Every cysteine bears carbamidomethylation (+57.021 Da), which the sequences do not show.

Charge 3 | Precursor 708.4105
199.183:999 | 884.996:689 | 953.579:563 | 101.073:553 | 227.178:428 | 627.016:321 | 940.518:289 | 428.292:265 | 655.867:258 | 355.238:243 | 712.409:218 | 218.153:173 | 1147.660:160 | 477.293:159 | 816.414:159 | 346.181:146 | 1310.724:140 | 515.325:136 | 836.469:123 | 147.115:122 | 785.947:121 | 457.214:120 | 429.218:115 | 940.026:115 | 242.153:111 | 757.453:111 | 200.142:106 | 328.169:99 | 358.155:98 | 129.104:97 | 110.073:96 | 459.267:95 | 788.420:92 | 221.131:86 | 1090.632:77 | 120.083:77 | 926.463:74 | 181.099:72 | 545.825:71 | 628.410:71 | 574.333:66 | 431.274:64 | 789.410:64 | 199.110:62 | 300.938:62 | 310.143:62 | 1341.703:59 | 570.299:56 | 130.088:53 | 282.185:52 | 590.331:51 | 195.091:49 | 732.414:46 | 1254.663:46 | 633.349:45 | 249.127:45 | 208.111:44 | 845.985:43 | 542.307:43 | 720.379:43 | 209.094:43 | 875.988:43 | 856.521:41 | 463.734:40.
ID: LIQPTFIYGHPVEISPLAK
Estimated probability: 99%
Calculated monoisotopic mass: 2122.1827 Da | Mass error: +12.7 ppm | Share of listed intensity explained: 82% | Bond coverage: 16 of 18 | Residues whose order the peaks leave open: P16-L17
Fragment assignments:
199.183:999 [a2] | 884.996:689 [y16 2+] | 953.579:563 [y9] | 101.073:553 [immonium Q] | 227.178:428 [b2] | 627.016:321 [none] | 940.518:289 [y17-NH3 2+] | 428.292:265 [y4] | 655.867:258 [y12 2+] | 355.238:243 [b3] | 712.409:218 [y13 2+] | 218.153:173 [y2] | 1147.660:160 [y11] | 477.293:159 [y9 2+] | 816.414:159 [none] | 346.181:146 [int. PTF] | 1310.724:140 [y12] | 515.325:136 [y5] | 836.469:123 [y15 2+] | 147.115:122 [y1] | 785.947:121 [y14 2+] | 457.214:120 [none] | 429.218:115 [none] | 940.026:115 [y17-H2O 2+] | 242.153:111 [int. IQ] | 757.453:111 [y7] | 200.142:106 [y2-H2O] | 328.169:99 [int. PTF-H2O] | 358.155:98 [int. YGH] | 129.104:97 [y1-H2O] | 110.073:96 [immonium H] | 459.267:95 [int. PTFI] | 788.420:92 [none] | 221.131:86 [int. TF-CO] | 1090.632:77 [y10] | 120.083:77 [immonium F] | 926.463:74 [none] | 181.099:72 [int. PT-H2O] | 545.825:71 [y10 2+] | 628.410:71 [y6] | 574.333:66 [y11 2+] | 431.274:64 [none] | 789.410:64 [none] | 199.110:62 [int. PT] | 300.938:62 [none] | 310.143:62 [none] | 1341.703:59 [none] | 570.299:56 [none] | 130.088:53 [y1-NH3] | 282.185:52 [int. PLA] | 590.331:51 [y16 3+] | 195.091:49 [int. GH] | 732.414:46 [none] | 1254.663:46 [none] | 633.349:45 [none] | 249.127:45 [int. TF] | 208.111:44 [none] | 845.985:43 [none] | 542.307:43 [none] | 720.379:43 [none] | 209.094:43 [none] | 875.988:43 [y16-H2O 2+] | 856.521:41 [y8] | 463.734:40 [none].

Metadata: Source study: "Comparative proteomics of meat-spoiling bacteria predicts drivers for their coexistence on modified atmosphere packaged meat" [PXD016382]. Experimental condition: material: bacterial cells; medium: meat simulation medium; time: exponential growth phase. Peptides were generated by digestion with trypsin. Instrument and fragmentation method: Q Exactive HF-X, HCD.